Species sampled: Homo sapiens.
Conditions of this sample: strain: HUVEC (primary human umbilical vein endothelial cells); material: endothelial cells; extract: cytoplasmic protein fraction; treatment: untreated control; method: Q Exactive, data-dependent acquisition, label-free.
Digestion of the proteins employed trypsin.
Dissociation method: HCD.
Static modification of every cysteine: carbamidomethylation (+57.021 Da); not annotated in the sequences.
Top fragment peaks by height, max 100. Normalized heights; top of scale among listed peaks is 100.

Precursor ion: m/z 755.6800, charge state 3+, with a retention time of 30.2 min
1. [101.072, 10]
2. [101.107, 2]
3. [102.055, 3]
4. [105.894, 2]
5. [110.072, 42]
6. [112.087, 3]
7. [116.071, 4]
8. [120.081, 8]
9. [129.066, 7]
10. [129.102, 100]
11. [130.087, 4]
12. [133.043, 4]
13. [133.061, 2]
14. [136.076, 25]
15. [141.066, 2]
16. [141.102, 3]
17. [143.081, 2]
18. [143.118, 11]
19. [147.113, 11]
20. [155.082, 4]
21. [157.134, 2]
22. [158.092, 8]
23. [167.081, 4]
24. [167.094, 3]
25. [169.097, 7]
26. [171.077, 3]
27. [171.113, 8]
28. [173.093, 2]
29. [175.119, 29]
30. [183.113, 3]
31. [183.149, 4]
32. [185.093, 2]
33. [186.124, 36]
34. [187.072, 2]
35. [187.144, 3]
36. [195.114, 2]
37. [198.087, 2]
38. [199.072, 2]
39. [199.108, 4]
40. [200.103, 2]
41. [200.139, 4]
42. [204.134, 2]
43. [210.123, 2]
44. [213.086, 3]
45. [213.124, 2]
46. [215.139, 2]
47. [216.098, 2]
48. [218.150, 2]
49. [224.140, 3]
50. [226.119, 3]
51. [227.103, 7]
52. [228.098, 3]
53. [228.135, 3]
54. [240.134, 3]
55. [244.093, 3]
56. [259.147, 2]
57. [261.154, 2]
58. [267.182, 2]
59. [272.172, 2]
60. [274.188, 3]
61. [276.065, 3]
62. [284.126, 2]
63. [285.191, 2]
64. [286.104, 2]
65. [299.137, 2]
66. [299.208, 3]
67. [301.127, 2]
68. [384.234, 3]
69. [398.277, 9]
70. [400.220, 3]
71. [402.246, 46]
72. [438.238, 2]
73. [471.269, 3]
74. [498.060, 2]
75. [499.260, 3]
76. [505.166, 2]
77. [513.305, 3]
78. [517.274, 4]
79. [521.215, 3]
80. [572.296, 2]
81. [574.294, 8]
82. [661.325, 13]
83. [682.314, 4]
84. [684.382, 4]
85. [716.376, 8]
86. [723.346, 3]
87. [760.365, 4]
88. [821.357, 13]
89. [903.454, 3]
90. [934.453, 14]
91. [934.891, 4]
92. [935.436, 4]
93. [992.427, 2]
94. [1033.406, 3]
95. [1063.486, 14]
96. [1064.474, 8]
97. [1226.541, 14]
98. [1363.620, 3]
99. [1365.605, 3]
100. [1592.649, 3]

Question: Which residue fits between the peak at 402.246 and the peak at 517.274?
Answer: A difference of 115.028 is observed; it matches asparagine (N) with deamidation, residue mass 115.027.

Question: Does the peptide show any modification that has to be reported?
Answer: Yes. Modification entry: deamidation on N16.

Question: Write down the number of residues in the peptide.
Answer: 19 residues long.

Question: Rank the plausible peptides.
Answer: IGKVDCTQHYELCSGN[Deamidated]QVR, 85%; IGKVDCTQHYELCSGNQ[Deamidated]VR, 5%

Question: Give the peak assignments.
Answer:
y1 175.119
y2 274.188
y3 402.246
y4 517.274
y5 574.294
y6 661.325
y7 821.357
y8 934.453
y9 1063.486
y10 1226.541
y11 1363.620
y11²⁺ 682.314
b2 171.113
b3 299.208
b4 398.277
b5 513.305
y1-NH3 158.092
y3-H2O 384.234
y4-H2O 499.260
b3-H2O²⁺ 141.102
a2 143.118
int(GK) 186.124
int(QV-CO) 200.139
int(N[Deamidated]Q-CO) 216.098
int(QV) 228.135
int(N[Deamidated]Q) 244.093
int(DC) 276.065
int(GKV) 285.191
int(GKVD) 400.220
immonium Q 101.072
immonium K 101.107
immonium E 102.055
immonium H 110.072
immonium R-NH3 112.087
immonium C(cam) 133.043
immonium Y 136.076

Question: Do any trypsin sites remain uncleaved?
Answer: 1 skipped, after K3.